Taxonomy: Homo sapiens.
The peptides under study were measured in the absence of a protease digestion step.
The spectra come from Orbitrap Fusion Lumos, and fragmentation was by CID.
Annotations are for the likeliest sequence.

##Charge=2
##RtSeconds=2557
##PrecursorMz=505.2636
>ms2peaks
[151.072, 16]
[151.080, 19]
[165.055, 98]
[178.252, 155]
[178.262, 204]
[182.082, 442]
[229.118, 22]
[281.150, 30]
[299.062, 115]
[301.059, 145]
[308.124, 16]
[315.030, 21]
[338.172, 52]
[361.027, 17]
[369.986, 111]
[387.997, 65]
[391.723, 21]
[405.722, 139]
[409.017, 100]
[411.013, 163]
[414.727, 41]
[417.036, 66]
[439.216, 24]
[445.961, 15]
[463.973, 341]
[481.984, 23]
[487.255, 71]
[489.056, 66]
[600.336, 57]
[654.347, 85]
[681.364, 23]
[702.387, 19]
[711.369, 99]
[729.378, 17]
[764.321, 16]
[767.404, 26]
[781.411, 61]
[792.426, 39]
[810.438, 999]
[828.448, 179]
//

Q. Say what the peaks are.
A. {"y1": 182.08, "y2": 281.15, "y3": 338.17, "y7": 781.41, "b2": 229.12, "b7": 729.38, "b8": 828.45, "b8++": 414.73, "b6-H2O": 654.35, "b7-H2O": 711.37, "b8-H2O": 810.44, "b8-H2O++": 405.72}

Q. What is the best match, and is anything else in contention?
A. EVKDSLGVY
Confidence in the match: 99%
Runners-up: none

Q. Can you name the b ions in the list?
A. b2, b7 and b8.

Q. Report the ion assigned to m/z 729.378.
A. m/z 729.378 is b7: the first 7 residues (EVKDSLG), charge 1+.

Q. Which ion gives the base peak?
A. m/z 810.438 is due to b8-H2O, that is, the first 8 residues (EVKDSLGV), charge 1+ after loss of water.

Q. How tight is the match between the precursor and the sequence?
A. The calculated m/z is 505.2637, so the error is -0.1 ppm.